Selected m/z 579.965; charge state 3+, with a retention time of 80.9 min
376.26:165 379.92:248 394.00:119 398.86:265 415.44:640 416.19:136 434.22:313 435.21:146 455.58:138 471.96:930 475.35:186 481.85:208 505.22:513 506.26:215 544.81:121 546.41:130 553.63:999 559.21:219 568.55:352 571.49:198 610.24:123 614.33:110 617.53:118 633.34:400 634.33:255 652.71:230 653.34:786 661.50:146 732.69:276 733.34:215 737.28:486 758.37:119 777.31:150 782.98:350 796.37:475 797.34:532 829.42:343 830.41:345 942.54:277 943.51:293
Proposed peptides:
#1 [TMT6plex]-AQEAEALYQAC[Carbamidomethyl]VR, probability 0.99
Modifications: a TMT 6/10/11-plex tag on the N-terminus and carbamidomethylation on C11 | Molecular formula: C71[13C]4H121N20[15N]O24S | Intensity explained: 53% | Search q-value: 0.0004 | Taxon: Homo sapiens | Stretches of unproven order: A1-E5, V12-R13
Annotation:
434.22: y3
505.22: y4
633.34: y5
796.37: y6
398.86: y6^2+
455.58: y7^2+
758.37: b5
829.42: b6
415.44: b6^2+
942.54: b7
471.96: b7^2+
553.63: b8^2+
617.53: b9^2+
652.71: b10^2+
733.34: b11^2+
416.19: y3-H2O
546.41: y9-H2O^2+
506.26: y4 13C

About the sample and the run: The origin of the sample is Homo sapiens. Recorded for this sample: run type: fraction series; strain: Jurkat; material: cells; health: T-cell acute lymphoblastic leukemia cell line; time: 4 hours; tmt channels: vehicle (DMSO) x3, ALV1 1 µM, ALV2 1 µM; fraction: 7. Digest: trypsin. Instrument: Orbitrap Fusion Lumos (fragmentation by CID). Fragments were measured at unit resolution, so match them within 0.5 m/z.